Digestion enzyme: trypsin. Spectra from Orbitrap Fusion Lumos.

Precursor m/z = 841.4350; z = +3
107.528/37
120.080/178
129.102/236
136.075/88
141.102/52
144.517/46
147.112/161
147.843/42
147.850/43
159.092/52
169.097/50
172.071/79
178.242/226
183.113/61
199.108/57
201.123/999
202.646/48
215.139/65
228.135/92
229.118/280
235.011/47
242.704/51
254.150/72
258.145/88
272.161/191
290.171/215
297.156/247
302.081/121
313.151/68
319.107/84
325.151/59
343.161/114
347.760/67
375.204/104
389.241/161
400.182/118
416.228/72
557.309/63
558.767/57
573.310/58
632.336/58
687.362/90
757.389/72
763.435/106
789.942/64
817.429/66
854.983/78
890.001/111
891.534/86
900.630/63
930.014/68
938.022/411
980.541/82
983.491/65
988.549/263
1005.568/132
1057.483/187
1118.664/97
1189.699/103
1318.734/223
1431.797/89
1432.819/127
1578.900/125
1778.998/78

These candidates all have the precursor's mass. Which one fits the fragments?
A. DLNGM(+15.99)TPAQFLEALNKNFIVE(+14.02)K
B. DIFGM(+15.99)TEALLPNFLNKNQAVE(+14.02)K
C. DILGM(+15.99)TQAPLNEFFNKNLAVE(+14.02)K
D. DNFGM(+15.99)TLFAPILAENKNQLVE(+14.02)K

Choose A, DLNGM(+15.99)TPAQFLEALNKNFIVE(+14.02)K. The b and y ion matches total 17 for A, 5 for B, 4 for C and 3 for D.

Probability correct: 0.90
Fragment ions:
120.080  imm(F)
129.102  y1-H2O
141.102  internal PA-CO
147.112  y1
169.097  internal PA
172.071  internal NG
199.108  internal TP
201.123  a2
228.135  internal LN
229.118  b2
272.161  y2-H2O
290.171  y2
297.156  internal PAQ
319.107  internal NGM(+15.99)
325.151  b3-H2O
343.161  b3
375.204  internal NFI
389.241  y3
400.182  b4
557.309  internal PAQFL
763.435  y6
789.942  y13++
891.534  y7
938.022  y16++
988.549  y17++
1005.568  y8
1118.664  y9
1189.699  y10
1318.734  y11
1431.797  y12
1578.900  y13